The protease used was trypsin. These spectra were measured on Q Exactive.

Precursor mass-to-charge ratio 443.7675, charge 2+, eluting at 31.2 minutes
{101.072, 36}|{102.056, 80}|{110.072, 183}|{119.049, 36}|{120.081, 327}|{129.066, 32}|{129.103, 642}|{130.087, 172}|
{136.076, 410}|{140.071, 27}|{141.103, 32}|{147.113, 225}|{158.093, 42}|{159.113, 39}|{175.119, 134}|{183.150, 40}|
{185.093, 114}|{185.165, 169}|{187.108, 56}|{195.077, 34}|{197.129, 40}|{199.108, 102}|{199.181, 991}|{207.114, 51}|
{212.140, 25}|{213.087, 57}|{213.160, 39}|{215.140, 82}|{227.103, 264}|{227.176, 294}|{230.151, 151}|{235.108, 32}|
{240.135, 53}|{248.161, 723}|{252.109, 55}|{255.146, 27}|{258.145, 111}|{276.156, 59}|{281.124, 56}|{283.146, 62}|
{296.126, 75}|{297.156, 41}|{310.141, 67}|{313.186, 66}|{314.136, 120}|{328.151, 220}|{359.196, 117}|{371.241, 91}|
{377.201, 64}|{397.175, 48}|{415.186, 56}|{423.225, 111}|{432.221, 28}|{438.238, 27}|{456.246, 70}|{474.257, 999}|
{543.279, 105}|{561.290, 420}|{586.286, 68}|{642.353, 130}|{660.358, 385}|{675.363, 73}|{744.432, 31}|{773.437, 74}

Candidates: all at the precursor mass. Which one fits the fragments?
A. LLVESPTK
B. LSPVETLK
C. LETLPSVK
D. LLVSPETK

D, peptide LLVSPETK. b and y ions matched: 6 for A, 2 for B, 2 for C and 8 for D.

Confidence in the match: near certain, 99%
Annotation: y4 = 474.257, a2 = 199.181, y2 = 248.161, y1-H2O = 129.103, y5 = 561.290, y6 = 660.358, b2 = 227.176, internal PE = 227.103, y1 = 147.113, internal PET = 328.151, y1-NH3 = 130.087, internal LV-CO = 185.165, y2-H2O = 230.151, y6-H2O = 642.353, internal SPE = 314.136, y3-H2O = 359.196, internal SP = 185.093, y5-H2O = 543.279, internal PE-CO = 199.108, imm(E) = 102.056, internal SPE-H2O = 296.126, y7 = 773.437, y4-H2O = 456.246, internal PET-H2O = 310.141, y3 = 377.201, internal SPET = 415.186, internal VS = 187.108, internal LV = 213.160, internal VS-CO = 159.113